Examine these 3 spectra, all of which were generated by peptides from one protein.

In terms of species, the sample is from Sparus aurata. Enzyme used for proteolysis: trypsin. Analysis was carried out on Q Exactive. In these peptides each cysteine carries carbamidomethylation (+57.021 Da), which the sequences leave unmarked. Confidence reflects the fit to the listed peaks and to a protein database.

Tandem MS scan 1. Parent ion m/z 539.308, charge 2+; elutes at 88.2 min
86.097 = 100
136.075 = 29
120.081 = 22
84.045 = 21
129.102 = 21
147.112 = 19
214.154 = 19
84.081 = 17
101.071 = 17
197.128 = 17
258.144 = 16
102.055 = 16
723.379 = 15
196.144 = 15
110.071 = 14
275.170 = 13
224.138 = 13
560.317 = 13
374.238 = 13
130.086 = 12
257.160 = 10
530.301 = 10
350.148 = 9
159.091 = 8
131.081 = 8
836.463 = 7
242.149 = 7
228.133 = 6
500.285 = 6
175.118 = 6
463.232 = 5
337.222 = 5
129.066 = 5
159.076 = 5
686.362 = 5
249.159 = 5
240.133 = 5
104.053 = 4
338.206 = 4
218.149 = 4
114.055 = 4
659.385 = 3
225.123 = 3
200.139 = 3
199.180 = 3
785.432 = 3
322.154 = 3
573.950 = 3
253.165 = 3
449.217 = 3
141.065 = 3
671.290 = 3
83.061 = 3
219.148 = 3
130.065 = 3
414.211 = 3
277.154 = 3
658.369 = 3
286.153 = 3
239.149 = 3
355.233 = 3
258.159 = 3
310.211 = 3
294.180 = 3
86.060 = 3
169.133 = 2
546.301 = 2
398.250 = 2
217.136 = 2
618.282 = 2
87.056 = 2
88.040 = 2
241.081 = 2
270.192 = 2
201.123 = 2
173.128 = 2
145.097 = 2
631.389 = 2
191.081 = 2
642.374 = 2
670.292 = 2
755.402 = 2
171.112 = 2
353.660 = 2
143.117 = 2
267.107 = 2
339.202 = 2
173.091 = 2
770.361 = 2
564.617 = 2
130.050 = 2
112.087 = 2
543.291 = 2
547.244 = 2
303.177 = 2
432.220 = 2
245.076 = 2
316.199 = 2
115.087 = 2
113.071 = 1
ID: QLIYWVQK (confident)
Marked peaks: 86.097 is imm. L/I, 136.075 is imm. Y, 84.045 is imm. Q-NH3, 129.102 is y1-H2O, 147.112 is y1, 214.154 is a2, 84.081 is imm. K-NH3, 101.071 is a1, 258.144 is y2-NH3, 723.379 is y5, 275.170 is y2, 224.138 is b2-H2O, 560.317 is y4, 374.238 is y3, 130.086 is y1-NH3, 257.160 is y2-H2O, 530.301 is precursor-H2O++, 350.148 is internal YW, 159.091 is imm. W, 836.463 is y6, 242.149 is b2, 228.133 is internal VQ, 500.285 is b4-H2O, 463.232 is internal IYW, 337.222 is b3-H2O, 686.362 is b5-H2O, 249.159 is internal IY-CO, 338.206 is b3-NH3, 225.123 is b2-NH3, 200.139 is internal VQ-CO, 785.432 is b6-H2O, 322.154 is internal YW-CO, 449.217 is internal YWV, 414.211 is internal WVQ, 277.154 is internal IY, 286.153 is internal WV, 355.233 is b3, 258.159 is internal WV-CO, 543.291 is y4-NH3

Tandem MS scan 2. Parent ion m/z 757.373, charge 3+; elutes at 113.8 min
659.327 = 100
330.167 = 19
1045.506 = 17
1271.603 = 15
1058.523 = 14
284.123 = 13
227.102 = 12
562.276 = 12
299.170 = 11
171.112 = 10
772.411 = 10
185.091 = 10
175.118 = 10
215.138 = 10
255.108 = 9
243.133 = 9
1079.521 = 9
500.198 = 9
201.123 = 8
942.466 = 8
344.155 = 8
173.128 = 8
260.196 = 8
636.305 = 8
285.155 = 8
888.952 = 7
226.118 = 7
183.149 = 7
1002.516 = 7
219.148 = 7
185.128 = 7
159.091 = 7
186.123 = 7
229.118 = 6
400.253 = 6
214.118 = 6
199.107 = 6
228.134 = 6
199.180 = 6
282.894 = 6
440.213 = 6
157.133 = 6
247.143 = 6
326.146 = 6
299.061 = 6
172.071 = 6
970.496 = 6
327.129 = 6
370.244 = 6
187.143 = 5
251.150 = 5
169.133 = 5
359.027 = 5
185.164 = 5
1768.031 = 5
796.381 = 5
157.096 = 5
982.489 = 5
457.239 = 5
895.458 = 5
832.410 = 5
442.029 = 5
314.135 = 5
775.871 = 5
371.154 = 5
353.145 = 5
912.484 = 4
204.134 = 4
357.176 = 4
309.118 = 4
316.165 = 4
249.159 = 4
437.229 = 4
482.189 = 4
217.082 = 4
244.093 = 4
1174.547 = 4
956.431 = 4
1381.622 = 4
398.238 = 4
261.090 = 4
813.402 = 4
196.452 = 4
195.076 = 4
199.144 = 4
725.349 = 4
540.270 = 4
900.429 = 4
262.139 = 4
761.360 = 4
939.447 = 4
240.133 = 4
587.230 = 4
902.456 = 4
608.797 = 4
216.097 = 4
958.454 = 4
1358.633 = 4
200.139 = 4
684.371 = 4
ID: NGTAILENVSPEGSELPGCLGR (confident)
Marked peaks: 659.327 is y6, 330.167 is y6++, 1045.506 is y10, 1271.603 is y12, 284.123 is internal PEG, 562.276 is y5, 772.411 is y7, 175.118 is y1, 255.108 is b3-H2O, 500.198 is internal PEGSE, 344.155 is b4, 636.305 is y12++, 440.213 is b5-NH3, 326.146 is b4-H2O, 172.071 is b2, 327.129 is b4-NH3, 796.381 is b8-NH3, 982.489 is b10-NH3, 457.239 is b5, 895.458 is b9-NH3, 314.135 is internal SPE, 371.154 is internal SPEG, 912.484 is b9, 357.176 is internal LEN, 1174.547 is y11, 813.402 is b8, 1358.633 is y13

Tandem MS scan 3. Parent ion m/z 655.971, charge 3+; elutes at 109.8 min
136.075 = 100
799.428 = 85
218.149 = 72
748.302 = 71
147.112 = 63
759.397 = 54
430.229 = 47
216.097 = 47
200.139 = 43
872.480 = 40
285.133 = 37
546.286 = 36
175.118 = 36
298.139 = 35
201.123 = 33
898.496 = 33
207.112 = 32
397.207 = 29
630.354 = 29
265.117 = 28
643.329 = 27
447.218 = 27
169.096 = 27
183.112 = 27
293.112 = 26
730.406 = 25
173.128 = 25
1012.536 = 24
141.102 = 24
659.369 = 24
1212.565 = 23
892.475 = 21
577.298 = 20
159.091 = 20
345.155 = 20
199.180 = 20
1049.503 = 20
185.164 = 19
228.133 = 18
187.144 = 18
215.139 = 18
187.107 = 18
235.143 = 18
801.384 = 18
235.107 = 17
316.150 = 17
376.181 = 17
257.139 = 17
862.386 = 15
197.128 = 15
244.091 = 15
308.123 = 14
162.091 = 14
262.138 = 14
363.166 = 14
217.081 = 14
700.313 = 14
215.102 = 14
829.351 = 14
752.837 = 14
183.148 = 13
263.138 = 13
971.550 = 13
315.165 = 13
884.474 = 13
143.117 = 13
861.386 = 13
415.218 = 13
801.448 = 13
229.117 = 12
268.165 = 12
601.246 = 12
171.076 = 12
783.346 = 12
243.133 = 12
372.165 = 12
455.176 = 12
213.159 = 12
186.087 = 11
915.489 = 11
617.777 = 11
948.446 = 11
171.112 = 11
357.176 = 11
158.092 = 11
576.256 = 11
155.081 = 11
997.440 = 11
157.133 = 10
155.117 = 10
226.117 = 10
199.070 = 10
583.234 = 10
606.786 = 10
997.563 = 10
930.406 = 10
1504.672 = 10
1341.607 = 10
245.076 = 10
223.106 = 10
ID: FSQVYEYTFSHFPDAK (confident)
Marked peaks: 136.075 is imm. Y, 218.149 is y2, 147.112 is y1, 430.229 is y4, 200.139 is y2-H2O, 201.123 is y2-NH3, 207.112 is a2, 1212.565 is y10, 577.298 is y5, 345.155 is b3-H2O, 1049.503 is y9, 801.384 is y7, 235.107 is b2, 316.150 is y3-NH3, 363.166 is b3, 752.837 is y12++, 315.165 is y3-H2O, 372.165 is internal FSH, 948.446 is y8, 606.786 is y10++, 1504.672 is y12, 1341.607 is y11
Probable second peptide in the scan: DVTVVPIDIADR, 2+, precursor 656.86. Ions: 175.118 is y1, 215.102 is b2, 415.218 is b4, 799.428 is y7, 898.496 is y8, 997.563 is y9

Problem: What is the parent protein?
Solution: N-acylglucosamine 2-epimerase (RENBP, A0A671Y073).

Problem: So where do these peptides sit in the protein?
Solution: QLIYWVQK (176-183), NGTAILENVSPEGSELPGCLGR (245-266), FSQVYEYTFSHFPDAK (363-378).

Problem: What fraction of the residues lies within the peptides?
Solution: A total of 46 of 467 residues (10%).